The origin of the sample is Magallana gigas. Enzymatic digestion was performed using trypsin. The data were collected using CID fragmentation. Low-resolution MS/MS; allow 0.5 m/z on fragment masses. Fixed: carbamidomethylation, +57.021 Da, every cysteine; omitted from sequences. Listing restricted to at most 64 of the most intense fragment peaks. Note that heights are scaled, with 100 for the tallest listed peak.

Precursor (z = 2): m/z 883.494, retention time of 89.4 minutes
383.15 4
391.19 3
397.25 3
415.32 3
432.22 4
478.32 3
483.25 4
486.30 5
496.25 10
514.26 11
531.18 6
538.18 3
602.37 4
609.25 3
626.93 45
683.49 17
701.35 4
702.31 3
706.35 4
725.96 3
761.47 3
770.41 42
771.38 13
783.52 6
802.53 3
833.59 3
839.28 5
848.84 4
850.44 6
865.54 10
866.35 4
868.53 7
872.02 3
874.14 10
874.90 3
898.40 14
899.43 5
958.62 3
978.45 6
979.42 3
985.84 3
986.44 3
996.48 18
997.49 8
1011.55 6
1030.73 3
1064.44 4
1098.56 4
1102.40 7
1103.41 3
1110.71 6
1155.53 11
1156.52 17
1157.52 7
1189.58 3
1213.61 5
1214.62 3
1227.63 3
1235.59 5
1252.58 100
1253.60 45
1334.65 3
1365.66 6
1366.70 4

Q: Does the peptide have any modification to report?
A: None.

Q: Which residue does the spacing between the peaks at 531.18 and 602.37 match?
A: With a residue mass of 71.04, alanine (A) matches the gap of 71.19.

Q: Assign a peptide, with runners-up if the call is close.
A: VTSILPGSLQPAAVQER
Est. probability: 0.99

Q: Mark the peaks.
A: 432.22 y3 +QER | 531.18 y4 +V | 602.37 y5 +A | 770.41 y7 +PA | 898.40 y8 +Q | 1011.55 y9 +L | 1098.56 y10 +S | 1155.53 y11 +G | 1252.58 y12 +P | 626.93 y12^2+ | 1365.66 y13 +L | 683.49 y13^2+ | 514.26 b5 | 868.53 b9 | 996.48 b10 +Q | 1334.65 b14 | 383.15 b4-18 | 496.25 b5-18 | 850.44 b9-18 | 978.45 b10-18 | 486.30 a5 | 874.14 prec-18^2+ | 771.38 y7 iso1 | 899.43 y8 iso1 | 997.49 b10 iso1 | 1253.60 y12 iso1 | 1366.70 y13 iso1